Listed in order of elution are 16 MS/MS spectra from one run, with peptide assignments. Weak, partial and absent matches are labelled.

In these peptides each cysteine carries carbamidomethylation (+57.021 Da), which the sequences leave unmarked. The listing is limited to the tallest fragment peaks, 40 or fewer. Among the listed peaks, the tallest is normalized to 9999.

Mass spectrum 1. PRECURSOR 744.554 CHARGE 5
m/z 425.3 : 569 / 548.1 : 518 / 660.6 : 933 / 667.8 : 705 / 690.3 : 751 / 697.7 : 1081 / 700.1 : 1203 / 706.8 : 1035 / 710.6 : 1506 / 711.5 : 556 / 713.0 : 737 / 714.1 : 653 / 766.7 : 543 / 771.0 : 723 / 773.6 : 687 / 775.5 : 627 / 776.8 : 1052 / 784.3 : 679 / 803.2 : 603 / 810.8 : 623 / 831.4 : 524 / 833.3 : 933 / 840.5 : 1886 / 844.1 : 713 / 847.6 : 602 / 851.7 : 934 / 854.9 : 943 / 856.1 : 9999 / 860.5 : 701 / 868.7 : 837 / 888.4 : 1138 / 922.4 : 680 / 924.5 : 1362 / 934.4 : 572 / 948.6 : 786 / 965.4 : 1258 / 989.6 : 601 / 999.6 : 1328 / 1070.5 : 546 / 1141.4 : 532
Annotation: {"924.5": "y(8)", "660.6": "y(11)(2+)", "840.5": "y(15)(2+)", "965.4": "y(17)(2+)", "860.5": "b(8)"}
Best candidate: VAKPDLVHQEAVDKEESYESSGEHESLTM(ox)ESLK selected as M+1
Confidence: weak, 45%
Runners-up: VAKPDLVHQ(deam)EAVDKEESYESSGEHESLTM(ox)ESLK - very weak, 35%

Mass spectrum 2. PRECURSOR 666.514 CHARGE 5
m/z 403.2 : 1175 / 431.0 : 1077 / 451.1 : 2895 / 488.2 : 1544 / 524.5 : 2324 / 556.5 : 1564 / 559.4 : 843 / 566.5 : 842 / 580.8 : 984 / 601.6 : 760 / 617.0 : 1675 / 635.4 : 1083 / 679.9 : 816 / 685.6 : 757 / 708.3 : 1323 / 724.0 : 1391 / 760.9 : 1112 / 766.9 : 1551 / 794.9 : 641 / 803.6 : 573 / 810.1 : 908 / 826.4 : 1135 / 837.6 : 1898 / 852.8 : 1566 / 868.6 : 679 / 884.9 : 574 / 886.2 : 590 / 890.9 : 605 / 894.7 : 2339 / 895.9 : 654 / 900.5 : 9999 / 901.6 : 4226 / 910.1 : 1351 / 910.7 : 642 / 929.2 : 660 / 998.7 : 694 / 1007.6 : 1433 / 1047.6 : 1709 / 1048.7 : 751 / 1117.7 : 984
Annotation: {"488.2": "y(4)", "685.6": "y(17)(3+)", "724.0": "y(18)(3+)", "852.8": "y(21)(3+) or y(7)", "910.1": "y(23)(3+) or b(24)(3+)"}
Best candidate: APESDTGDEEQDQERDAVFLKDNHLAIER selected as M+1
Confidence: weak, 50%
Runners-up: APESDTGDEEQ(deam)DQERDAVFLKDNHLAIER - very weak, 5%

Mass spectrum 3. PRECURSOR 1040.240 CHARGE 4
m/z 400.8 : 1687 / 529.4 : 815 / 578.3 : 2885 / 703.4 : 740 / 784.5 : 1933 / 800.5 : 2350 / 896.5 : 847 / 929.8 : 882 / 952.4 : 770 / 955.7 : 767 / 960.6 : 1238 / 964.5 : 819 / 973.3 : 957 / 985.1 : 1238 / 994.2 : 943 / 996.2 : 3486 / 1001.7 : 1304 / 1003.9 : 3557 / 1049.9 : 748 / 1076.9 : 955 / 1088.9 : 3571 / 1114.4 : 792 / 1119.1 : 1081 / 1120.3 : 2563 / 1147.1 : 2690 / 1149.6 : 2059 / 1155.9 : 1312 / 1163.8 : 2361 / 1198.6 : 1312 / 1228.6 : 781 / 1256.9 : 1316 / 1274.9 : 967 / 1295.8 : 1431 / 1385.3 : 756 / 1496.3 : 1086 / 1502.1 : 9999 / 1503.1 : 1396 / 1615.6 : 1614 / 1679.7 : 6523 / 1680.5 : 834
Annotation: {"529.4": "y(4)", "703.4": "y(6)", "800.5": "y(7)", "400.8": "y(7)(2+)", "578.3": "y(10)(2+)", "784.5": "y(14)(2+)", "896.5": "y(16)(2+)", "1147.1": "y(21)(2+)", "1003.9": "y(28)(3+)", "1088.9": "y(31)(3+)", "1149.6": "b(11)", "1502.1": "b(29)(2+)", "1615.6": "b(31)(2+)", "1679.7": "b(32)(2+)", "1496.3": "y(28)-18(2+)"}
Best candidate: ALPEEEPQPSAPAQEAGYSTLAQ(deam)SHPSDLPEEPSSPQER
Confidence: weak, 45%
Runners-up: ALPEEEPQPSAPAQEAGYSTLAQSHPSDLPEEPSSPQER selected as M+1 - very weak, 30%; ALPEEEPQPSAPAQ(deam)EAGYSTLAQSHPSDLPEEPSSPQER - very weak, 5%

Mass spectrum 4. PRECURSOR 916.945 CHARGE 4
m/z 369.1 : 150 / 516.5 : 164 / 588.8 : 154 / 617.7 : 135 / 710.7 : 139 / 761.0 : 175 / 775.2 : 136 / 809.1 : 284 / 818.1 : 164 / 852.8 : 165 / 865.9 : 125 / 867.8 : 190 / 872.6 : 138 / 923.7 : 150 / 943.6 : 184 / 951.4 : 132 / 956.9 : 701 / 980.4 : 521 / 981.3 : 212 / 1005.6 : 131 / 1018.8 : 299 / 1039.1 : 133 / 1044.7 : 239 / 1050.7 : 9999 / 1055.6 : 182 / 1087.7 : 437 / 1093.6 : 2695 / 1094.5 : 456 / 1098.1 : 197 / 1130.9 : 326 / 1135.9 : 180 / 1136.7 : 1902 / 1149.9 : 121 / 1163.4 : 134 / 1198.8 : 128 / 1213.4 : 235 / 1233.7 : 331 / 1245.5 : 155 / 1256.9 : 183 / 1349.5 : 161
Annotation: {"1233.7": "y(11)", "809.1": "y(23)(3+)", "980.4": "y(28)(3+)", "1093.6": "y(21)(2+) or y(31)(3+)"}
Best candidate: AGEEEPLAVAWSTHGPADLVLTSVGPQHAGTYSCR selected as M+1
Confidence: moderate, 80%

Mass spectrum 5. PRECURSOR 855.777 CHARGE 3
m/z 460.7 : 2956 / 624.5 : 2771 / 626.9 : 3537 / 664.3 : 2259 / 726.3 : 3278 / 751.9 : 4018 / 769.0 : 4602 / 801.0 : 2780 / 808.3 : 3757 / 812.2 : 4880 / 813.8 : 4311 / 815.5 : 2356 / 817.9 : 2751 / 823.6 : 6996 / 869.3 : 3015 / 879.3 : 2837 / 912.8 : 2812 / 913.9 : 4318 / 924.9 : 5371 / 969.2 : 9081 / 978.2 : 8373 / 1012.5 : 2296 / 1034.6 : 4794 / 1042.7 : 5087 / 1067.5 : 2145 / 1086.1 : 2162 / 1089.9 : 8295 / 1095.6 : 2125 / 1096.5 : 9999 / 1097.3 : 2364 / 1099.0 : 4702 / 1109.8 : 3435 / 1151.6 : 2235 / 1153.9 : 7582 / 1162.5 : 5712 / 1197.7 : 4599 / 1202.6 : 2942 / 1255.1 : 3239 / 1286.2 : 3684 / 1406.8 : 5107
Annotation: {"1012.5": "y(8)", "813.8": "y(14)(2+)", "913.9": "y(16)(2+)", "978.2": "y(17)(2+)", "1034.6": "y(18)(2+)", "1099.0": "y(19)(2+)", "1162.5": "y(20)(2+)", "1406.8": "b(14)"}
Best candidate: AAVQQLQAEGLSPLFHQ(deam)LDIDDR
Confidence: moderate, 75%

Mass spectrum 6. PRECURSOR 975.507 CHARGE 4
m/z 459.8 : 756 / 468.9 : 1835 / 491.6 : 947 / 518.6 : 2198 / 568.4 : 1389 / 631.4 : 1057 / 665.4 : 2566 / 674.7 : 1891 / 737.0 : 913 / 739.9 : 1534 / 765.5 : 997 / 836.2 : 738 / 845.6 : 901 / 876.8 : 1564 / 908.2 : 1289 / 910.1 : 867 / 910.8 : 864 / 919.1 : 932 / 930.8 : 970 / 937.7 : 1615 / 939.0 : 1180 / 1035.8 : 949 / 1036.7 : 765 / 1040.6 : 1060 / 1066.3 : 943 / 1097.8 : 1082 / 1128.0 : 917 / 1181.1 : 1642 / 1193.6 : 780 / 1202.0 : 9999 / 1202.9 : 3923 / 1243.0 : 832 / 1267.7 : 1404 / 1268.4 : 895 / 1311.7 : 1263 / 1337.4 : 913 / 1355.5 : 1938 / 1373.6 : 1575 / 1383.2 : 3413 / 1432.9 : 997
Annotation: {"1040.6": "y(18)(2+)", "1202.0": "y(21)(2+)", "1267.7": "y(22)(2+)", "1383.2": "y(25)(2+)", "1432.9": "y(26)(2+)", "468.9": "b(8)(2+)", "518.6": "b(9)(2+)", "910.8": "b(17)(2+)", "939.0": "b(18)(2+)", "459.8": "b(8)-18(2+)"}
Best candidate: DGRDHIIEVVGSSMPLIGDHQDEDKQLIVELVVN(deam)K
Confidence: weak, 40%
Runners-up: DGRDHIIEVVGSSMPLIGDHQ(deam)DEDKQLIVELVVNK - very weak, 20%; DGRDHIIEVVGSSMPLIGDHQDEDKQ(deam)LIVELVVNK - very weak, 20%

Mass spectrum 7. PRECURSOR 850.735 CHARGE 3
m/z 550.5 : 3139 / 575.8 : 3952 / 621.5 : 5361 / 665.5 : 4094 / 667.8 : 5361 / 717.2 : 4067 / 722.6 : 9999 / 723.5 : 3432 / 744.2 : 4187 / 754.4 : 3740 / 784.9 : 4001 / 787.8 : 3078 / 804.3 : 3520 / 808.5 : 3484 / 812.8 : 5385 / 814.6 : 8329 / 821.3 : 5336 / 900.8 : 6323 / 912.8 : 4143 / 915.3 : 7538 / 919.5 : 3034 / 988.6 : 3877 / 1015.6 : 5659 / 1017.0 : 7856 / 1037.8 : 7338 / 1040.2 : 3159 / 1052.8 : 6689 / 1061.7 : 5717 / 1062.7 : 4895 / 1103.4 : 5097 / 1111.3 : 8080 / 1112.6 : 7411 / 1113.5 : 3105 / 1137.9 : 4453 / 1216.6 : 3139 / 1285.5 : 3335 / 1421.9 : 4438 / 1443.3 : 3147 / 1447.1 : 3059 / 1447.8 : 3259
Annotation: {"722.6": "y(6)", "1015.6": "y(9)", "550.5": "b(4)", "621.5": "b(5)", "1447.8": "b(12)", "1061.7": "b(18)(2+)", "1111.3": "b(19)(2+)", "667.8": "y(18)(3+) or b(11)(2+)", "723.5": "y(6) 13C"}
Best candidate: DRYDAFCFTSALSGHVFFVPGR selected as M+1
Confidence: moderate, 80%

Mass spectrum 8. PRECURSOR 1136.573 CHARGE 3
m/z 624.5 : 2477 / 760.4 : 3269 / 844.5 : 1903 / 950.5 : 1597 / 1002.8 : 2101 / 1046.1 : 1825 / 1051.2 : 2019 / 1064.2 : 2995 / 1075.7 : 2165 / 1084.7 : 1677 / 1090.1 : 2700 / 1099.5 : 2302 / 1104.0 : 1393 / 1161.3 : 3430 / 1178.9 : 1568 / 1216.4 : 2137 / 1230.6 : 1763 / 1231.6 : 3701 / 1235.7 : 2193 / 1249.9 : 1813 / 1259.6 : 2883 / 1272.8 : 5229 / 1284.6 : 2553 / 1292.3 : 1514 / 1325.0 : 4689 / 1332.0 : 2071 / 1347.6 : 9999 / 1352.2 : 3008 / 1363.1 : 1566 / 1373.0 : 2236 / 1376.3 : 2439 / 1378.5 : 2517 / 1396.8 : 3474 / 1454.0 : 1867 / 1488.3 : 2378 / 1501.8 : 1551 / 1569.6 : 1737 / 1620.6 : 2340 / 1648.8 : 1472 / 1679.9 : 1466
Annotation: {"760.4": "y(7)", "1075.7": "y(10)", "1648.8": "y(15)", "1347.6": "y(26)(2+)", "1396.8": "y(27)(2+)", "1454.0": "y(28)(2+)", "1002.8": "b(20)(2+)", "1231.6": "b(24)(2+)", "1325.0": "b(26)(2+)"}
Best candidate: ATLTDLVPGTEYGIGISAIMNSQQ(deam)SVPATMNAR
Confidence: very weak, 30%
Runners-up: ATLTDLVPGTEYGIGISAIMN(deam)SQQSVPATMNAR - very weak, 15%; ATLTDLVPGTEYGIGISAIMNSQ(deam)QSVPATMNAR - very weak, 5%

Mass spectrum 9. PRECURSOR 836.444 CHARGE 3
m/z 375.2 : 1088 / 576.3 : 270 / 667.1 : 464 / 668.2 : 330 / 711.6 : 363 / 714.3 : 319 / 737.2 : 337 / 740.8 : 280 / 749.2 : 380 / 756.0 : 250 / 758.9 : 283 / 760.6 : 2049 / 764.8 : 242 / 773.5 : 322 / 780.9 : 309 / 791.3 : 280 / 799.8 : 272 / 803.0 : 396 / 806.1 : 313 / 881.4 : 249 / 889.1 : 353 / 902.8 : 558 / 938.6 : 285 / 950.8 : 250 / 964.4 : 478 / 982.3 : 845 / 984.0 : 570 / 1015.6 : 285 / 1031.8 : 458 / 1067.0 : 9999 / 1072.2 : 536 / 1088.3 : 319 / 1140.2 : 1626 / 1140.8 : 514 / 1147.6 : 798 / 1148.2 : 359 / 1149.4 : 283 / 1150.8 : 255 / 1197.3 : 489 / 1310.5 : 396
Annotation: {"576.3": "y(5)", "1067.0": "y(18)(2+)", "1140.2": "y(19)(2+)", "760.6": "y(19)(3+)", "375.2": "b(3)"}
Best candidate: NLFPENLVQACFQQIQTVTKK selected as M+1
Confidence: very weak, 20%
Runners-up: NLFPENLVQ(deam)ACFQQIQTVTKK - very weak, 10%; NLFPENLVQACFQ(deam)QIQTVTKK - very weak, 10%; NLFPENLVQACFQQ(deam)IQTVTKK - very weak, 5%

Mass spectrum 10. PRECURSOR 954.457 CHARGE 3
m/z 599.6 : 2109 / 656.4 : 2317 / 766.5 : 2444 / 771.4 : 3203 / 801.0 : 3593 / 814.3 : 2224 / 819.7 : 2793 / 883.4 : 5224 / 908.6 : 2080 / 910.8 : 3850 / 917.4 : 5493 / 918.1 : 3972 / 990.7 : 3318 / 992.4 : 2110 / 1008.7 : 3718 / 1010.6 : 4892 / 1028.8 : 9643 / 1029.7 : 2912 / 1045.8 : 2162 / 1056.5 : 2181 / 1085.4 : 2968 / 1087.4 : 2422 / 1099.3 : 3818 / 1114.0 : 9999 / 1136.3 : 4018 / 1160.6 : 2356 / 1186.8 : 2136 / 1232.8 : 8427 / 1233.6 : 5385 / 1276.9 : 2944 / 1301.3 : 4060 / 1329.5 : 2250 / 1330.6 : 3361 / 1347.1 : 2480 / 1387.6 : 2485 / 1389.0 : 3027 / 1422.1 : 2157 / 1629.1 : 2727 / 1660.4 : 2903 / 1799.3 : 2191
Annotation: {"656.4": "y(6)", "771.4": "y(7)", "917.4": "y(16)(2+)", "1136.3": "y(20)(2+)", "883.4": "y(23)(3+)", "1028.8": "b(9)", "1387.6": "b(12)", "1629.1": "b(14)", "1045.8": "b(18)(2+)", "908.6": "y(16)-18(2+)", "1010.6": "b(9)-18", "1329.5": "b(23)(2+) or y(12)-17", "1029.7": "b(9) 13C"}
Best candidate: VDEFVTHSLPFDQIN(deam)EAFDLMHAGK
Confidence: weak, 55%
Runners-up: VDEFVTHSLPFDQ(deam)INEAFDLMHAGK - very weak, 10%; VDEFVTHSLPFDQINEAFDLMHAGK selected as M+1 - very weak, 5%

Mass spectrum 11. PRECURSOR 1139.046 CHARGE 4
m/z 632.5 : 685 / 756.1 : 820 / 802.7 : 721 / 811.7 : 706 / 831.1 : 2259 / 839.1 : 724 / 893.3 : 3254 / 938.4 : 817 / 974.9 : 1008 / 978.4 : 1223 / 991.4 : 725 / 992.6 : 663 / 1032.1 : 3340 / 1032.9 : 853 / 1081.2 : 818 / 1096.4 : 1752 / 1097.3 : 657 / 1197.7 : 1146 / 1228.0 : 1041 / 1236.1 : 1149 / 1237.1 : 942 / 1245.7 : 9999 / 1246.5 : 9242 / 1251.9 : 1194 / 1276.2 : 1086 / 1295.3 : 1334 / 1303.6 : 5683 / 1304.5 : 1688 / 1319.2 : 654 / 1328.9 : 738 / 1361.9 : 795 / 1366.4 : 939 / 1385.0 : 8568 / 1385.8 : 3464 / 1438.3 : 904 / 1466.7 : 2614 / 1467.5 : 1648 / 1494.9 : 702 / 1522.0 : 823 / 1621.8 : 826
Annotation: {"1096.4": "y(19)(2+)", "1245.7": "y(22)(2+)", "831.1": "y(22)(3+)", "1303.6": "y(23)(2+)", "1385.0": "y(24)(2+)", "991.4": "b(9)", "1621.8": "b(14)", "811.7": "b(14)(2+)", "893.3": "b(15)(2+)", "974.9": "b(16)(2+)", "1032.1": "b(17)(2+)"}
Best candidate: IEVEQALAHPYLEQYYDPSDEPVAEAPFKFDMELDDLPK selected as M+1
Confidence: very weak, 30%
Runners-up: IEVEQ(deam)ALAHPYLEQYYDPSDEPVAEAPFKFDMELDDLPK - very weak, 10%

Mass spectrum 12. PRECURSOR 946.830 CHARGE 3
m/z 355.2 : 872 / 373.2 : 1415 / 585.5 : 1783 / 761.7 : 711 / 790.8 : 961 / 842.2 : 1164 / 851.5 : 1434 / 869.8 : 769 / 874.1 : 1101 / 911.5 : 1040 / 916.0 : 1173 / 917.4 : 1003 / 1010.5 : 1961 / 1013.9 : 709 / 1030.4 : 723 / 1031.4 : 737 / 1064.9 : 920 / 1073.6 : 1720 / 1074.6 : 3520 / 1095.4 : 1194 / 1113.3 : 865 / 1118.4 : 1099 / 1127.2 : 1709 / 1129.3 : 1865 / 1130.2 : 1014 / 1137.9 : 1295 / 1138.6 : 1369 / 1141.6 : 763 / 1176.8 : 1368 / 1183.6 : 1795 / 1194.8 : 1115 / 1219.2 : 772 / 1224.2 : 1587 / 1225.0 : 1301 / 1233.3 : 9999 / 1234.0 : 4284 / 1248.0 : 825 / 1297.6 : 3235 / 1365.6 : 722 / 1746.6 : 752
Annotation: {"373.2": "y(3)", "585.5": "y(5)", "911.5": "y(8)", "1074.6": "y(9)", "1365.6": "y(11)", "1127.2": "b(18)(2+)", "1183.6": "b(19)(2+)", "1233.3": "b(20)(2+)", "1297.6": "b(21)(2+)", "355.2": "y(3)-18", "1141.6": "b(9)-17", "1224.2": "b(20)-18(2+)"}
Best candidate: ERLEQLFELADQYQYQVVLVEPK selected as M+1
Confidence: strong, 90%
Formula: C130H201N31O40
Monoisotopic mass: 2836.4647 Da

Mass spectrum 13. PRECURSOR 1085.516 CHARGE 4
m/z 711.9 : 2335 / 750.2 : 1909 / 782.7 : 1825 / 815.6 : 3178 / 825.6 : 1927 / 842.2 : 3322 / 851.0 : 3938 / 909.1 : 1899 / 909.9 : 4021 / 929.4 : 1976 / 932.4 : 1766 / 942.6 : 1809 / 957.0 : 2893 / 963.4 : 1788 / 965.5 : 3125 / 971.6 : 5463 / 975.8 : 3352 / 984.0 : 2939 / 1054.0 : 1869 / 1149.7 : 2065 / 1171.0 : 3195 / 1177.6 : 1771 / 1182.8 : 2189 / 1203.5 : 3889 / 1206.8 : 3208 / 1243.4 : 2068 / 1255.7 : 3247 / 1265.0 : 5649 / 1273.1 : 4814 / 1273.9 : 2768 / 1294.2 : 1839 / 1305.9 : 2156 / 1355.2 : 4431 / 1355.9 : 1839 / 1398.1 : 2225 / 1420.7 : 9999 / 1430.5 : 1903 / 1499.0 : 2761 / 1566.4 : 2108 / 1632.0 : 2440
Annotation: {"975.8": "y(9)", "1499.0": "y(14)", "750.2": "y(14)(2+)", "1305.9": "y(24)(2+)", "1420.7": "b(26)(2+)", "1632.0": "b(30)(2+)", "1177.6": "b(22)-18(2+)", "1265.0": "b(24)-18(2+)", "815.6": "b(15)(2+) or y(15)(2+)", "1355.2": "b(25)(2+) or y(25)(2+)"}
Best candidate: VYPLSSCCGDKSSSTVTLGCLVSSYMPEPVTVTWNSGALK selected as M+1
Confidence: moderate, 70%
Runners-up: VYPLSSCCGDKSSSTVTLGCLVSSYMPEPVTVTWN(deam)SGALK - very weak, 10%

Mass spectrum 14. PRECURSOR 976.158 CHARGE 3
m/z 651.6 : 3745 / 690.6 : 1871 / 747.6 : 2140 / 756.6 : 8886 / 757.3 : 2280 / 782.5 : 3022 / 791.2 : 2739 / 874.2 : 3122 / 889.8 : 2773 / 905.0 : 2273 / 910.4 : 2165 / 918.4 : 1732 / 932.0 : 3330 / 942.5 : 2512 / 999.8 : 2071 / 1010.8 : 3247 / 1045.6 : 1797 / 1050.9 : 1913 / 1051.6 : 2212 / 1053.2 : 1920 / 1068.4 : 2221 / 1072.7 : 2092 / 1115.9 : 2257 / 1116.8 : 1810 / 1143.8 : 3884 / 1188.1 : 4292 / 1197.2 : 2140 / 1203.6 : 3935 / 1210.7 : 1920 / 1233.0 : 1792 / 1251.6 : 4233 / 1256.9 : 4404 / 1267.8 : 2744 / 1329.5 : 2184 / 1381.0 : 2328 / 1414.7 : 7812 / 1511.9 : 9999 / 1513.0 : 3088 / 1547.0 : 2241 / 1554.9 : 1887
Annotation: {"690.6": "y(6)", "1051.6": "y(9)", "1267.8": "y(11)", "1414.7": "y(12)", "1511.9": "y(13)", "756.6": "y(13)(2+)", "1256.9": "y(23)(2+)", "757.3": "b(15)(2+)", "747.6": "y(13)-18(2+)", "1045.6": "y(19)-18(2+)", "1513.0": "y(13) 13C"}
Best candidate: DGIEPGHIPGTIN(deam)IPFTDFLTEDGLEK
Confidence: weak, 40%
Runners-up: DGIEPGHIPGTINIPFTDFLTEDGLEK selected as M+1 - very weak, 35%

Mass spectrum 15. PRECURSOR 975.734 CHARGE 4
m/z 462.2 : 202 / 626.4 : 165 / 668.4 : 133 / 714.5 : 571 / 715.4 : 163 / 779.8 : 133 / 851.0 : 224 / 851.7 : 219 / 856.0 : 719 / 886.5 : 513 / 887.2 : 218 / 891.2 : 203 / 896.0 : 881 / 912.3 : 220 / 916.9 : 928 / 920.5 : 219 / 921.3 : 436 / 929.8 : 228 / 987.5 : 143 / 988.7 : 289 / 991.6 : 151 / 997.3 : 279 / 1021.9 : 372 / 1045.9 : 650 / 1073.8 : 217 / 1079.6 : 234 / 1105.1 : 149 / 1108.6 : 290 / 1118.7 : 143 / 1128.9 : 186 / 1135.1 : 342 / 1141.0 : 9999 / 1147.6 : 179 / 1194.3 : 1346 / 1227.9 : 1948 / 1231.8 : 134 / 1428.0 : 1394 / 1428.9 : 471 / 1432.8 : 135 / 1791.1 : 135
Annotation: {"1428.0": "y(13)", "714.5": "y(13)(2+)", "851.0": "y(16)(2+)", "886.5": "y(17)(2+)", "1021.9": "y(20)(2+)", "912.3": "y(26)(3+)", "1045.9": "y(30)(3+)", "1079.6": "y(31)(3+)", "1108.6": "y(32)(3+)", "1141.0": "y(33)(3+)", "1194.3": "y(34)(3+)", "462.2": "b(4)-18", "1227.9": "y(35)(3+) or b(24)-18(2+)", "1428.9": "y(13) 13C"}
Best candidate: SMTCPSTGLTEDILTHIGNVASSVPVEDFTIHGGLSR selected as M+1
Confidence: weak, 55%
Runners-up: SMTCPSTGLTEDILTHIGN(deam)VASSVPVEDFTIHGGLSR - very weak, 30%

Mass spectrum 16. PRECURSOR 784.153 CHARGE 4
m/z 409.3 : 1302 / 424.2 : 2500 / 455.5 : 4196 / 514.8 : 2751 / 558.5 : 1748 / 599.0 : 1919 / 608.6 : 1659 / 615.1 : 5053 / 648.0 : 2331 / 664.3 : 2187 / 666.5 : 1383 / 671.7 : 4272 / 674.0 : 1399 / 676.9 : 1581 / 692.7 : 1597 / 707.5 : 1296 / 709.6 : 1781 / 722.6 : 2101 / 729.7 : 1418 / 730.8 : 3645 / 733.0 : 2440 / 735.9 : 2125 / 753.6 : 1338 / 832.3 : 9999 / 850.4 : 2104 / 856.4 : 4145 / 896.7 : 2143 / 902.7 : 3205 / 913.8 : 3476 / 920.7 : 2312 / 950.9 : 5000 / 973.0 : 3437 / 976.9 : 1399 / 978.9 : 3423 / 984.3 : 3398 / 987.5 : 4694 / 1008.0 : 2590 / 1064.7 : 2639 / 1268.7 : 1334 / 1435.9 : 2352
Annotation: {"832.3": "y(8)", "615.1": "y(12)(2+)", "671.7": "y(13)(2+)", "735.9": "y(14)(2+)", "920.7": "y(17)(2+)", "896.7": "b(17)(2+)"}
Best candidate: VAMNVYELSSAAGLPCEIDPALVVALSSQ(deam)K
Confidence: weak, 55%

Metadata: The origin of the sample is Bos taurus. Recorded for this sample: material: brain cortex; health: healthy; treatment: aged (16-24 years). Proteins were digested with trypsin. The instrument in this experiment was LTQ Orbitrap; ions were fragmented by CID. Fragment m/z values are accurate only to about 0.5.